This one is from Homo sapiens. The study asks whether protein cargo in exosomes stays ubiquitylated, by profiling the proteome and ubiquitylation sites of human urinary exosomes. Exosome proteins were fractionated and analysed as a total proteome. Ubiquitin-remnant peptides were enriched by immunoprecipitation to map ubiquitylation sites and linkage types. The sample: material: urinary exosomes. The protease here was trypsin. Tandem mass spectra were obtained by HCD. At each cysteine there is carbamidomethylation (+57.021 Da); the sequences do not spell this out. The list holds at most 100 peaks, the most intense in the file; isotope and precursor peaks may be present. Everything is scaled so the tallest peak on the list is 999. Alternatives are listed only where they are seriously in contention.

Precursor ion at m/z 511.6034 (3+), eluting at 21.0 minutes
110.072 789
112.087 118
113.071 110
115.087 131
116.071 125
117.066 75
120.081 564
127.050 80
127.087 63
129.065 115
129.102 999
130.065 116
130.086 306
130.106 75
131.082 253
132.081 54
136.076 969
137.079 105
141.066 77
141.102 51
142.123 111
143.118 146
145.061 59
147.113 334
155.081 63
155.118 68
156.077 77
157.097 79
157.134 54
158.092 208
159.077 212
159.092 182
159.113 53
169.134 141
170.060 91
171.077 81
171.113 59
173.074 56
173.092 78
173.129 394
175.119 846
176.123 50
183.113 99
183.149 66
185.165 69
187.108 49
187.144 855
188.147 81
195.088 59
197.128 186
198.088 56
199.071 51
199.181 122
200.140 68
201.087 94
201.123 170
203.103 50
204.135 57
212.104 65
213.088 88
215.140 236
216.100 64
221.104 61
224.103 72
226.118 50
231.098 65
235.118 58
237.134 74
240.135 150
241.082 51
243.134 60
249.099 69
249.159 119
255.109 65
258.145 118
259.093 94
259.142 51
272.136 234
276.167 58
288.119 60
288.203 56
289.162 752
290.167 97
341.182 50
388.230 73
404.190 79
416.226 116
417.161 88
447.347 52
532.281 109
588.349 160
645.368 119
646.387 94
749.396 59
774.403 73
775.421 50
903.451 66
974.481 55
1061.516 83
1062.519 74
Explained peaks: none made
Matches: no peptide assigned